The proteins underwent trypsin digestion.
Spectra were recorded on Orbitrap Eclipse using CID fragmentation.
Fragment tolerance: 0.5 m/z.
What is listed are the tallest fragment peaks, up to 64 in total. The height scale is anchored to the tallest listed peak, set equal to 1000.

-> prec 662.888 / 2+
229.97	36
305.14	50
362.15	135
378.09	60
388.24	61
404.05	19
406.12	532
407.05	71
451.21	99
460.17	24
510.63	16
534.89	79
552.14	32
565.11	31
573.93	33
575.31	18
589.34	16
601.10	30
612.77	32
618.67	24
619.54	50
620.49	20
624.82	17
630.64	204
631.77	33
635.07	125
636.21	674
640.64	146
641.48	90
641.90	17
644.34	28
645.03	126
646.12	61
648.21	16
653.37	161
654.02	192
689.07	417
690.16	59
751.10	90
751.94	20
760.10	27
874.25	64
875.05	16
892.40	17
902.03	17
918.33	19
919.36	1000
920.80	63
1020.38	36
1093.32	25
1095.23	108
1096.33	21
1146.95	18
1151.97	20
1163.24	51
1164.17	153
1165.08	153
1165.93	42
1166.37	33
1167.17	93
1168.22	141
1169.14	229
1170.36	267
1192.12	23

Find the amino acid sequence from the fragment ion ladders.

The precursor at m/z 662.888 with charge 2+ has a neutral mass of 1323.761 Da.

Reading the y ions from the C-terminus, with water plus a proton (19.018) as the start:
y1 451.21: +432.19 = K(+304.21)
y2 565.11: +113.90 = N
y3 636.21: +71.10 = A
y4 751.10: +114.89 = D
y6 919.36: +168.26 = a gap that could be A + P
Interval from the last y ion to the full peptide (MH+): 405.41 = T with the terminal +304.21

With a proton (1.007) as the starting point, the b ladder from the N-terminus reads:
b1 406.12: +405.11 = T with the terminal +304.21
b? 689.07: +282.95 = a gap that could be P + W
b? 760.10: +71.03 = A
b? 874.25: +114.15 = N
From the last b ion to the whole peptide (MH+, less water): 432.51 = K(+304.21)

So far the sequence reads (+304.21)-T{168.26}DANK(+304.21), with masses in place of the unread parts.

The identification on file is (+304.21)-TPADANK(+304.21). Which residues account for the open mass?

168.26: PA, 168.090 by calculation
Peptide mass: 1323.764 Da (calculated).

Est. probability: 0.95
Labelled peaks: 451.21 [y1] | 565.11 [y2] | 636.21 [y3] | 751.10 [y4] | 919.36 [y6] | 460.17 [y6 2+] | 406.12 [b1] | 689.07 [b4] | 760.10 [b5] | 874.25 [b6] | 378.09 [a1] | 654.02 [precursor-H2O 2+] | 407.05 [b1 M+1] | 690.16 [b4 M+1] | 751.94 [y4 M+1]